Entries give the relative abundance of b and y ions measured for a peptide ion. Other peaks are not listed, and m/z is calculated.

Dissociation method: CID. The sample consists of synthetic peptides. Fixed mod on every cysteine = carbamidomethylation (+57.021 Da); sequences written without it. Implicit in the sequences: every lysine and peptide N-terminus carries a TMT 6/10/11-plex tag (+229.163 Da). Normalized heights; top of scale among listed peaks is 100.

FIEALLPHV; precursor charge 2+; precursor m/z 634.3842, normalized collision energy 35
255.145	8	y2
352.198	46	y3
377.239	1	b1
465.282	3	y4
490.323	2	b2
575.845	40	b8 2+
578.366	3	y5
619.365	6	b3
649.403	2	y6
690.402	8	b4
803.486	36	b5
916.570	100	b6
1013.623	1	b7

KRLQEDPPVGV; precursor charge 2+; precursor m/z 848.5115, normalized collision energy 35
371.229	2	y4
468.282	42	y5
555.301	1	y10 2+
557.361	4	b5 2+
614.874	100	b6 2+
761.461	4	b9 2+
789.972	2	b10 2+
1113.714	1	b5
1228.741	63	b6

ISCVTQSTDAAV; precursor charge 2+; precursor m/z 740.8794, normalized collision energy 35
343.254	15	b1
375.187	8	y4
430.286	15	b2
476.235	15	y5
563.267	15	y6
590.317	15	b3
689.385	100	b4
691.326	46	y7
790.433	31	b5
792.373	31	y8
891.442	8	y9
918.492	54	b6
1005.524	23	b7
1051.472	8	y10
1106.571	15	b8
1221.598	8	b9

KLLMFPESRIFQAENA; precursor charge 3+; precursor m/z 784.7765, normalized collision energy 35
294.218	5	b1 2+
350.760	23	b2 2+
407.302	47	b3 2+
472.822	67	b4 2+
518.265	7	y9 2+
532.236	26	y5
546.356	60	b5 2+
587.428	9	b1
631.312	7	y11 2+
659.404	33	b7 2+
679.305	42	y6
700.512	2	b2
702.920	9	b8 2+
704.846	2	y12 2+
770.367	7	y13 2+
813.596	5	b3
837.513	7	b10 2+
911.047	33	b11 2+
944.637	12	b4
975.076	42	b12 2+
1010.595	40	b13 2+
1035.522	14	y9
1075.116	100	b14 2+
1091.705	16	b5
1164.564	2	y10
1261.617	33	y11
1317.801	5	b7
1408.686	7	y12
1539.726	5	y13

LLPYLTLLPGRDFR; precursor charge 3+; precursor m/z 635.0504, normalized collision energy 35
322.187	51	y2
343.254	3	b1
374.198	2	y6 2+
456.338	10	b2
716.454	3	b4
724.406	4	y12 2+
747.390	5	y6
780.948	3	y13 2+
791.482	100	b12 2+
829.539	2	b5
865.016	2	b13 2+
930.586	2	b6
1043.670	1	b7

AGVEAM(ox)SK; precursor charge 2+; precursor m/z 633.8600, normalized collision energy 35
301.207	22	b1
358.229	17	b2
376.276	41	y1
455.249	4	y6 2+
457.297	58	b3
463.308	40	y2
483.760	6	y7 2+
586.340	100	b4
610.343	67	y3
657.377	31	b5
681.380	41	y4
804.412	18	b6
810.423	36	y5
891.444	18	b7
909.491	16	y6
966.513	37	y7

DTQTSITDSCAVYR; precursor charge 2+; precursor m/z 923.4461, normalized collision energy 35
338.182	2	y2
345.197	11	b1
437.251	1	y3
446.245	6	b2
508.288	2	y4
574.303	11	b3
668.318	5	y5
675.351	10	b4
755.350	100	y6
762.383	14	b5
870.377	10	y7
875.467	16	b6
971.425	16	y8
976.515	6	b7
1084.509	7	y9
1091.542	69	b8
1171.541	15	y10
1178.574	4	b9
1272.589	15	y11
1338.604	3	b10
1400.647	5	y12
1409.642	6	b11
1501.695	16	y13
1508.710	8	b12
1671.773	8	b13

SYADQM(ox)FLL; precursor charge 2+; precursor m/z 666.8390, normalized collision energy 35
245.186	18	y2
480.266	9	b2
551.303	27	b3
794.388	18	b5
941.424	45	b6
1088.492	100	b7

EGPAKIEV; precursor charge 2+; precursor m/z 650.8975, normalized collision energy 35
359.213	21	b1
360.213	4	y3
416.234	9	b2
471.295	39	b5 2+
513.287	9	b3
527.837	47	b6 2+
584.324	5	b4
592.358	100	b7 2+
717.471	5	y4
788.508	2	y5
885.561	12	y6
942.582	31	y7
1054.666	1	b6

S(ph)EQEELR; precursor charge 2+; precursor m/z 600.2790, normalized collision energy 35
175.119	9	y1
288.203	100	y2
397.169	12	b1
417.246	31	y3
526.211	7	b2
546.288	16	y4
654.270	12	b3
674.347	24	y5
783.312	31	b4
803.389	29	y6
912.355	77	b5
1025.439	16	b6

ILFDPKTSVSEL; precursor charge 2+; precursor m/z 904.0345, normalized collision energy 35
343.254	7	b1
456.338	8	b2
586.876	3	b6 2+
603.407	5	b3
637.400	2	b7 2+
680.916	7	b8 2+
718.434	100	b4
730.450	14	b9 2+
773.966	7	b10 2+
838.487	30	b11 2+
1089.635	97	y8
1204.662	6	y9
1351.731	6	y10
1464.815	8	y11

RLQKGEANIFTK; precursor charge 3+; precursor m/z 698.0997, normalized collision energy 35
376.276	27	y1
386.271	5	b1
477.323	16	y2
492.840	4	b4 2+
499.355	4	b2
521.350	7	b5 2+
526.303	4	y7 2+
554.814	4	y8 2+
585.872	54	b6 2+
621.390	23	b7 2+
624.392	48	y3
627.414	7	b3
678.412	100	b8 2+
733.443	5	y9 2+
734.954	32	b9 2+
737.476	14	y4
797.472	7	y10 2+
808.488	21	b10 2+
851.519	9	y5
854.014	21	y11 2+
859.012	20	b11 2+
922.556	29	y6
1051.599	2	y7
1108.620	2	y8
1241.773	4	b7

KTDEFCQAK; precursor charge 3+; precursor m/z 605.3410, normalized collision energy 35
288.189	4	y3 2+
294.218	4	b1 2+
344.742	4	b2 2+
376.276	45	y1
402.255	100	b3 2+
447.313	29	y2
466.776	47	b4 2+
506.260	8	y6 2+
540.310	33	b5 2+
575.371	45	y3
587.428	53	b1
614.297	4	y8 2+
620.326	16	b6 2+
684.355	24	b7 2+
719.874	14	b8 2+
735.402	12	y4
803.503	8	b3
882.471	14	y5
932.545	4	b4
1011.513	29	y6
1079.614	8	b5
1126.540	2	y7
1227.588	2	y8

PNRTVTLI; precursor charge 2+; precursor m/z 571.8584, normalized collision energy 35
245.186	5	y2
327.223	4	b1
346.234	1	y3
349.711	6	b4 2+
351.729	11	y6 2+
399.245	10	b5 2+
408.751	1	y7 2+
441.266	20	b2
449.769	54	b6 2+
506.311	100	b7 2+
546.350	3	y5
597.367	4	b3
698.415	2	b4
702.451	2	y6
797.483	10	b5
816.494	1	y7
898.531	13	b6
1011.615	6	b7